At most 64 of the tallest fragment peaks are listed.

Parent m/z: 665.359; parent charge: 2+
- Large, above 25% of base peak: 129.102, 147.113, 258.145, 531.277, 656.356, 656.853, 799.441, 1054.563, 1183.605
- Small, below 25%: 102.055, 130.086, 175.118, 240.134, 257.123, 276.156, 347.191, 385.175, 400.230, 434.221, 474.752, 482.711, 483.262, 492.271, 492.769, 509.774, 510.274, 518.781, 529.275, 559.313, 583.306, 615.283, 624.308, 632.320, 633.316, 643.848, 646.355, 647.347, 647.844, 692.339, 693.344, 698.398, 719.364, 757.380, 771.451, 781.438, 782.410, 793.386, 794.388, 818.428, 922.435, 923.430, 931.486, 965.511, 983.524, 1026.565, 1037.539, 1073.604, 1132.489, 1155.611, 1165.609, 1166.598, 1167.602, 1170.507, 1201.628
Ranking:
1. QQVRVSTPSAEK (prob. 99%)
PTMs: none
Formula: C55H96N18O20
Calculated monoisotopic mass: 1328.7048 Da
Explained intensity: 77%
Cleavages seen: 9 of 11
Residues the ladder does not order: V3-R4
Identified fragments: 147.113 -> y1, 276.156 -> y2, 347.191 -> y3, 434.221 -> y4, 531.277 -> y5, 632.320 -> y6, 719.364 -> y7, 818.428 -> y8, 1073.604 -> y10, 257.123 -> b2, 698.398 -> b6, 799.441 -> b7, 400.230 -> b7++, 983.524 -> b9, 492.271 -> b9++, 1054.563 -> b10, 1183.605 -> b11, 129.102 -> y1-H2O, 130.086 -> y1-NH3, 258.145 -> y2-H2O, 781.438 -> b7-H2O, 782.410 -> b7-NH3, 965.511 -> b9-H2O, 483.262 -> b9-H2O++, 1037.539 -> b10-NH3, 518.781 -> b10-H2O++, 1165.609 -> b11-H2O, 1166.598 -> b11-NH3, 583.306 -> b11-H2O++, 771.451 -> a7, 1026.565 -> a10, 1155.611 -> a11, 656.356 -> precursor-H2O++, 656.853 -> precursor-NH3++, 385.175 -> internal PSAE, 102.055 -> imm E, 492.769 -> b9++ iso1, 1167.602 -> b11-NH3 iso1

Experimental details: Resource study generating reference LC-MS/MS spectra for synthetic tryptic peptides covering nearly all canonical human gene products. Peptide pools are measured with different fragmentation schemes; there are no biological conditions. Experimental condition: run type: standard. Tandem mass spectra were obtained by HCD. Sample: chemically synthesised peptides.